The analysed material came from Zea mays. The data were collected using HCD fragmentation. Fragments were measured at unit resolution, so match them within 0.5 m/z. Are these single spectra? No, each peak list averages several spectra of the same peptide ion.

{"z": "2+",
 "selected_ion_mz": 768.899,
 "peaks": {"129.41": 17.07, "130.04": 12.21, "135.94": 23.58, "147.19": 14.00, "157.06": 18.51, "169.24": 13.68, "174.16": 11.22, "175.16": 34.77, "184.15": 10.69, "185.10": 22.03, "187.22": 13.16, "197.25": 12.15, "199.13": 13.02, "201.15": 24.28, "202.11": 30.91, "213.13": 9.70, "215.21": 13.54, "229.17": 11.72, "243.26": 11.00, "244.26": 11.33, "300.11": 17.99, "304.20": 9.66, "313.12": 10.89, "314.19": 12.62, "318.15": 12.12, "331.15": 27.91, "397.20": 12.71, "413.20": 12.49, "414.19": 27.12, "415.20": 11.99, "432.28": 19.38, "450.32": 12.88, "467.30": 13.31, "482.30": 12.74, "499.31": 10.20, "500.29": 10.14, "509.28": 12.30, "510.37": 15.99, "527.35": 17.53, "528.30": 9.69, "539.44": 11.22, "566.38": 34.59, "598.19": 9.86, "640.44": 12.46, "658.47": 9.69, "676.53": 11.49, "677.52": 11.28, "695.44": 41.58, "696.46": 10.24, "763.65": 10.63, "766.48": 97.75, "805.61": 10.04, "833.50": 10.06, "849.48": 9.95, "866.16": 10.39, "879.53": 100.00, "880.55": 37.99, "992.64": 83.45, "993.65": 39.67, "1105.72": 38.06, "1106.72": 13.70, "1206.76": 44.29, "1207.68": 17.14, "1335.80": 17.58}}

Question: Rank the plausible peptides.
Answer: NSETLLLAEVYER [99%]

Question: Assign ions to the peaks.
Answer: 175.16 -> y1, 304.20 -> y2, 467.30 -> y3, 566.38 -> y4, 695.44 -> y5, 766.48 -> y6, 879.53 -> y7, 992.64 -> y8, 1105.72 -> y9, 1206.76 -> y10, 1335.80 -> y11, 202.11 -> b2, 331.15 -> b3, 432.28 -> b4, 658.47 -> b6, 450.32 -> y3-NH3, 184.15 -> b2-H2O, 185.10 -> b2-NH3, 313.12 -> b3-H2O, 314.19 -> b3-NH3, 414.19 -> b4-H2O, 527.35 -> b5-H2O, 640.44 -> b6-H2O, 174.16 -> a2, 696.46 -> y5 iso1, 880.55 -> y7 iso1, 993.65 -> y8 iso1, 1106.72 -> y9 iso1, 1207.68 -> y10 iso1

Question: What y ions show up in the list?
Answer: y1, y2, y3, y4, y5, y6, y7, y8, y9, y10 and y11.

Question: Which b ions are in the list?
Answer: b2, b3, b4 and b6.

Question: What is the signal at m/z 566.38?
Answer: Identity of m/z 566.38: y4 - the last 4 residues (VYER), charge 1+.

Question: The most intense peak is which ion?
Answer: Identity of m/z 879.53: y7 - the last 7 residues (LAEVYER), charge 1+.